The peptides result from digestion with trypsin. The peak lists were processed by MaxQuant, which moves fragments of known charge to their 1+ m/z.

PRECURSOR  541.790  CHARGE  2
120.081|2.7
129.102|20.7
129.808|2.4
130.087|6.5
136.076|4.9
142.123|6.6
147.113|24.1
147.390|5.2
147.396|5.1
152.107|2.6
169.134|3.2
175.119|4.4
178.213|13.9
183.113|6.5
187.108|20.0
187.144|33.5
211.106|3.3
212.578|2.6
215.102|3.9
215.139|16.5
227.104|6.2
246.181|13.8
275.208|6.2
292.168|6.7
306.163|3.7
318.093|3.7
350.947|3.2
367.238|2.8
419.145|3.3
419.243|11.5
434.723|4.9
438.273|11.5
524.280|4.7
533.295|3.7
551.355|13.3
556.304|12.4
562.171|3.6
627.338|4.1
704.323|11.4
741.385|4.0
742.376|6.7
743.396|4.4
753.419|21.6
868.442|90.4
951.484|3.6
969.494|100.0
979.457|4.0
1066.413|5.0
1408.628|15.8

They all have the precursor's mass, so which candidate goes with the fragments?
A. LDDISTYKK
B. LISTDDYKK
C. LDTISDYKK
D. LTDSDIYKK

The answer is D. Looking at matched b and y ions, we get 4 for A, 4 for B, 5 for C and 9 for D.

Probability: 99%
Ion assignments:
129.102	y1-H2O
130.087	y1-NH3
136.076	imm(Y)
147.113	y1
187.144	a2
215.139	b2
275.208	y2
292.168	int(YK)
318.093	int(DSD)
419.145	int(TDSD)
434.723	y7++
438.273	y3
551.355	y4
753.419	y6
868.442	y7
951.484	y8-H2O
969.494	y8